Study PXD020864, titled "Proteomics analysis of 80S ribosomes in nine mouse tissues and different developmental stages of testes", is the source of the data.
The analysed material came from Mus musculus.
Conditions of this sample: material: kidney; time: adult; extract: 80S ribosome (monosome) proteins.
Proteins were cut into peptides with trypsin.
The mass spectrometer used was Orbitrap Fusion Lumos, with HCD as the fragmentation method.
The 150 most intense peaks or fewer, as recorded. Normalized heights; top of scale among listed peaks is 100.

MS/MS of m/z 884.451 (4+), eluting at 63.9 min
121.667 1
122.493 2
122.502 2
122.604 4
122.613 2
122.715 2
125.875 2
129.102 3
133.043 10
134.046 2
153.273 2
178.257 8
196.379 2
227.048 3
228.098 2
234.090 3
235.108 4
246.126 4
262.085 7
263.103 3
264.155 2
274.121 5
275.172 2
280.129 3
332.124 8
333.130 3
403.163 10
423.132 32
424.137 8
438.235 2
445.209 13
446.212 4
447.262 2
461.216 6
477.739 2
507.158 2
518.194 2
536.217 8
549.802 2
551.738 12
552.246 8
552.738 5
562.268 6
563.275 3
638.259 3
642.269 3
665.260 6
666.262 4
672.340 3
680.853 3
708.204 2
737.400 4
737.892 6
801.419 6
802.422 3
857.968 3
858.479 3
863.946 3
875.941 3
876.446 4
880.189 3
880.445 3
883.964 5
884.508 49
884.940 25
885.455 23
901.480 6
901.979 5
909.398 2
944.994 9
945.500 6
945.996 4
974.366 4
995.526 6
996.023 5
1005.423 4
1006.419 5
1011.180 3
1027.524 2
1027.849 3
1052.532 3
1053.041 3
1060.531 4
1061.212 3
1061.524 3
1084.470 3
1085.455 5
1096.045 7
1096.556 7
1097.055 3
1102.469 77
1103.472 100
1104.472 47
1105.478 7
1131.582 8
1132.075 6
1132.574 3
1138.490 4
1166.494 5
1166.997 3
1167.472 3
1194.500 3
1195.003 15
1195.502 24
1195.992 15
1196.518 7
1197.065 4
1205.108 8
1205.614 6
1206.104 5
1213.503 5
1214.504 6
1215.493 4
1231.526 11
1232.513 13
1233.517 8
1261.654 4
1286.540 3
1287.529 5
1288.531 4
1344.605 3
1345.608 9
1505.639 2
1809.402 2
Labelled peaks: 680.853 y12²⁺ | 737.400 y13²⁺ +I | 801.419 y14²⁺ +Q | 857.968 y15²⁺ +L | 901.480 y16²⁺ +S | 944.994 y17²⁺ +S | 995.526 y18²⁺ +T | 1052.532 y19²⁺ +N | 1096.045 y20²⁺ +S | 1131.582 y21²⁺ +A | 1205.108 y22²⁺ +F | 1261.654 y23²⁺ +I | 1011.180 y28³⁺ | 672.340 y12-NH3²⁺ | 880.189 precursor-NH3⁴⁺ | 880.445 precursor-NH3⁴⁺ isotope | 901.979 y16²⁺ isotope | 945.500 y17²⁺ isotope | 945.996 y17²⁺ 2nd isotope | 996.023 y18²⁺ isotope | 1053.041 y19²⁺ isotope | 1096.556 y20²⁺ isotope | 1097.055 y20²⁺ 2nd isotope | 1132.075 y21²⁺ isotope | 1132.574 y21²⁺ 2nd isotope | 1205.614 y22²⁺ isotope
Peptide candidates:
1. LDKFAAEHTIFASNTSSLQITNIANATTRQDR (prob. 0.90)
Monoisotopic mass: 3533.7863 Da | Bond coverage: 13 of 31 | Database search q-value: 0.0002 | Organism: Mus musculus | Neutral mass: 3533.775 Da